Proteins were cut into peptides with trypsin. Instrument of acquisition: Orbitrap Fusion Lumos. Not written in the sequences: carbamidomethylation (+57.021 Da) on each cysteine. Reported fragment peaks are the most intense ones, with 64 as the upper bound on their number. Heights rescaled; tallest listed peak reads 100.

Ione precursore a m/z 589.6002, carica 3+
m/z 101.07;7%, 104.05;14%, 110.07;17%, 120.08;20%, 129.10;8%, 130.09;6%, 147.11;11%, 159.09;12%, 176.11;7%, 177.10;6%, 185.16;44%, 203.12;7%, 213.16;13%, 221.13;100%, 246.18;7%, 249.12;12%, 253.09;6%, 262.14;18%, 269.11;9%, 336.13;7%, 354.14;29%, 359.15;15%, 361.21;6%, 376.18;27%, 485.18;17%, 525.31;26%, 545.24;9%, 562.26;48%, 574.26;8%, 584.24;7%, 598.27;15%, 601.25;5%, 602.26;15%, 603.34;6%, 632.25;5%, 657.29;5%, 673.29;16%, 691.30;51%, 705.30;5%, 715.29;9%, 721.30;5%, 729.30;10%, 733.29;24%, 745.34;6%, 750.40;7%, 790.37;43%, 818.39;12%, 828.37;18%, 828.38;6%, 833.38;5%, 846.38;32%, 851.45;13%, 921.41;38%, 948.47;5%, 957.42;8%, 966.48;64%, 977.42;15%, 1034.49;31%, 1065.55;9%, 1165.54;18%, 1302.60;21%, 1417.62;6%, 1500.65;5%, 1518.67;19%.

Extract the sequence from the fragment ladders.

The precursor has m/z 589.6002 and charge 3+, which gives a neutral mass of 1765.779 Da.

In the y series, reading runs from the C-terminus and begins at water plus a proton (19.018):
y1 147.11: +128.09 = K
y2 262.14: +115.03 = D
y3 376.18: +114.04 = N
y4 562.26: +186.08 = W
y5 691.30: +129.04 = E
y6 790.37: +99.07 = V
y7 921.41: +131.04 = M
y8 1034.49: +113.08 = L/I
y9 1165.54: +131.05 = M
y10 1302.60: +137.06 = H
y11 1417.62: +115.02 = D
y12 1518.67: +101.05 = T
Last y -> MH+ (whole peptide): 248.12 = tentatively F + T, order unknown

b series read N-terminus first; origin at a proton (1.007):
b2 249.12: +248.11 = tentatively F + T, order unknown
b 602.26: +353.14 = an unread stretch
b 733.29: +131.03 = M
b 846.38: +113.09 = L/I
b 977.42: +131.04 = M

These steps get as far as (248.11 Da)TDHMLMVEWNDK, leaving the gaps open. Leu and Ile weigh the same, so both are written L.

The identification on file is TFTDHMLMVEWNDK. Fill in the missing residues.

TF accounts for the 248.11 gap (calc. 248.116).
The peptide's calculated mass is 1765.780 Da.

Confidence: high
Fragment annotation: y1 = 147.11 | y2 = 262.14 | y3 = 376.18 | y4 = 562.26 | y5 = 691.30 | y6 = 790.37 | y7 = 921.41 | y8 = 1034.49 | y9 = 1165.54 | y10 = 1302.60 | y11 = 1417.62 | y12 = 1518.67 | y13(2+) = 833.38 | b2 = 249.12 | b5 = 602.26 | b6 = 733.29 | b7 = 846.38 | b8 = 977.42 | y1-H2O = 129.10 | y1-NH3 = 130.09 | y3-NH3 = 359.15 | y4-NH3 = 545.24 | y5-H2O = 673.29 | y12-H2O = 1500.65 | b5-H2O = 584.24 | b6-H2O = 715.29 | b7-H2O = 828.37 | a2 = 221.13 | a5 = 574.26 | a6 = 705.30 | a7 = 818.39 | int(DH) = 253.09 | int(TDH-H2O) = 336.13 | int(TDH) = 354.14 | int(TDHM) = 485.18 | imm. M = 104.05 | imm. H = 110.07 | imm. F = 120.08 | imm. W = 159.09